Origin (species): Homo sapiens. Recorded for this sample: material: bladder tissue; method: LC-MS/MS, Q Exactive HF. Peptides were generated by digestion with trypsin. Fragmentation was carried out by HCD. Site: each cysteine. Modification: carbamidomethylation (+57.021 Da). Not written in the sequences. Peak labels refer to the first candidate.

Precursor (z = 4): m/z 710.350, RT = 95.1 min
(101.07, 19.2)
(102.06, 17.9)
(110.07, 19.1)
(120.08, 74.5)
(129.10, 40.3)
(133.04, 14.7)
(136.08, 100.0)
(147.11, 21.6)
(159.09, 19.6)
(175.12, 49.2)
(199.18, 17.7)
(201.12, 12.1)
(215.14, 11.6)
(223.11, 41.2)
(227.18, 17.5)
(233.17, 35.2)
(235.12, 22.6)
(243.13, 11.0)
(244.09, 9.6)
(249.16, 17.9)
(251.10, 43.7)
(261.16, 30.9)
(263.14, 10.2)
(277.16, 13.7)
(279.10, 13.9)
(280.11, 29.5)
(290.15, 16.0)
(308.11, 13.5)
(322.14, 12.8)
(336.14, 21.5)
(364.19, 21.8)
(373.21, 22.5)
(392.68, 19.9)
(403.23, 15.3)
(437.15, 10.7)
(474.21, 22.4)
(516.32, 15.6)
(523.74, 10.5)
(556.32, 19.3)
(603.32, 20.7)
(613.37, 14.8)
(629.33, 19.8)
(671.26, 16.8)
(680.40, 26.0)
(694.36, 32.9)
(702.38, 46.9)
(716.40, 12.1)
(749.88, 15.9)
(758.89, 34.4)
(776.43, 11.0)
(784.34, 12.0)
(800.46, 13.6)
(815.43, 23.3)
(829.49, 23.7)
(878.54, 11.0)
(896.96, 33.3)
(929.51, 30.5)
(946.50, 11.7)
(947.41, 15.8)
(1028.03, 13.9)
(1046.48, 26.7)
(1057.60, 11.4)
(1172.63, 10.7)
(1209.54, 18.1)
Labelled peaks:
- 101.07: Q immonium
- 102.06: E immonium
- 110.07: H immonium
- 120.08: F immonium
- 133.04: a1
- 136.08: Y immonium
- 175.12: y1
- 199.18: internal-LI-CO
- 215.14: internal-IE-CO
- 227.18: internal-LI
- 235.12: internal-PH
- 243.13: internal-IE
- 244.09: internal-QD
- 249.16: internal-LY-CO
- 263.14: internal-YV
- 277.16: internal-LY
- 280.11: a2
- 290.15: y2
- 308.11: b2
- 336.14: b5(2+)
- 392.68: b6(2+)
- 403.23: y3
- 437.15: b3
- 474.21: b7(2+)
- 516.32: y4
- 523.74: b8(2+)
- 671.26: b5
- 694.36: y12(2+)
- 702.38: y6
- 749.88: y13-H2O(2+)
- 758.89: y13(2+)
- 784.34: b6
- 815.43: y14(2+)
- 896.96: y15(2+)
- 929.51: y8
- 946.50: y16(2+)
- 947.41: b7
- 1028.03: y17(2+)
- 1046.48: b8
- 1057.60: y9
- 1172.63: y10
- 1209.54: b9
Call: CFEPHLYVYIESQDKNLGELIDR
Assignment confidence: 0.99
Modified residues: only the fixed ones
Formula: C127H192N32O40S
Monoisotopic mass: 2837.3694 Da
Taxon: Homo sapiens
Measured neutral mass: 2837.371 Da